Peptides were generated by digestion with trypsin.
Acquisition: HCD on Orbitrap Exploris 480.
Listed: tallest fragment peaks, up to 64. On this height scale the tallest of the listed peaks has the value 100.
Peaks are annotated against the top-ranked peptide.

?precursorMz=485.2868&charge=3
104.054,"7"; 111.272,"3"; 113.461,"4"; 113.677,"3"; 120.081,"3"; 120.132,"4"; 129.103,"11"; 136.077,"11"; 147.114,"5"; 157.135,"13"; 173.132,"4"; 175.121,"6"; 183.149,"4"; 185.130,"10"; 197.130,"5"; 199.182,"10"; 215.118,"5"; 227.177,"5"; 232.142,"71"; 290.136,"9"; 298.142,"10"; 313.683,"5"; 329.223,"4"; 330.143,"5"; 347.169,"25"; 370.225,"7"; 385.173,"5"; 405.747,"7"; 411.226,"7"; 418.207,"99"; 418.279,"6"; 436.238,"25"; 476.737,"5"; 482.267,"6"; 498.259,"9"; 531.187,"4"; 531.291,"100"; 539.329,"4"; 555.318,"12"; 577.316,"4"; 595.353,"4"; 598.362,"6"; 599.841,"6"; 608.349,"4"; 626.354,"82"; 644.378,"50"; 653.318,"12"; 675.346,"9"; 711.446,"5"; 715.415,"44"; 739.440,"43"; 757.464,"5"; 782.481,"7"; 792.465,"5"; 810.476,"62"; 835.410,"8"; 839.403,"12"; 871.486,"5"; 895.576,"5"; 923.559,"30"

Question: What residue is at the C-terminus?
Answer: Arginine, written R.

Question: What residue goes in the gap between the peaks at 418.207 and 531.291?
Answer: The observed gap, 113.084, agrees with the residue mass of leucine or isoleucine (L/I), 113.084.

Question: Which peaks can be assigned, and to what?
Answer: 175.121 = y1 +R, 232.142 = y2 +G, 347.169 = y3 +D, 418.207 = y4 +A, 531.291 = y5 +I, 644.378 = y6 +L, 715.415 = y7 +A, 329.223 = b3 +KLS, 555.318 = b5 +PE, 626.354 = b6 +A, 313.683 = b6++, 739.440 = b7 +I, 370.225 = b7++, 810.476 = b8 +A, 405.747 = b8++, 923.559 = b9 +L, 215.118 = y2-NH3, 330.143 = y3-NH3, 608.349 = b6-H2O, 792.465 = b8-H2O, 598.362 = a6, 711.446 = a7, 782.481 = a8, 157.135 = internal AI-CO, 185.130 = internal AI, 199.182 = internal LI-CO, 227.177 = internal LI, 298.142 = internal PEA, 385.173 = internal SPEA, 411.226 = internal PEAI, 482.267 = internal PEAIA, 595.353 = internal PEAIAL

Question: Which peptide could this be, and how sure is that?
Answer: KLSPEAIALIADGR, probability 0.99

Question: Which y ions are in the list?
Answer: y1, y2, y3, y4, y5, y6 and y7.

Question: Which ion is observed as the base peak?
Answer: The peak at m/z 531.291 comes from y5, that is, the last 5 residues (IADGR), charge 1+.

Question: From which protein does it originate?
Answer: Signal peptide peptidase SppA (sppA, A0A4P6HI07, Solidesulfovibrio carbinolicus), residues 215 to 228.